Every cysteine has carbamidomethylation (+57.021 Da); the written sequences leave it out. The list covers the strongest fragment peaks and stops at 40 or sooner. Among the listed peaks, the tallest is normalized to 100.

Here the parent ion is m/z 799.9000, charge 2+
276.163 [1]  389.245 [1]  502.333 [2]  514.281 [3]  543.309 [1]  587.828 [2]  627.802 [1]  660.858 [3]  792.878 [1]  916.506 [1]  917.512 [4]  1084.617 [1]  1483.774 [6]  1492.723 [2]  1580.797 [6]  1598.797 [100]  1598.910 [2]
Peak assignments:
389.245: y3 +NKK
502.333: y4 +L
916.506: y8
660.858: y11(2+) +FKE
1483.774: y12 +Y
1598.797: precursor
Likeliest peptide: DYFKEDDALLNKK (90%)
Mods: none
Molecular formula: C72H111N17O24
Calculated mass: 1597.7988 Da
Precursor error: -8.3 ppm
Bond coverage: 5 of 12
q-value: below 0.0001
Measured neutral mass: 1597.785 Da
Stretches of unproven order: F3-E5, D6-L9, N11-K13

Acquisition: The digesting enzyme was trypsin.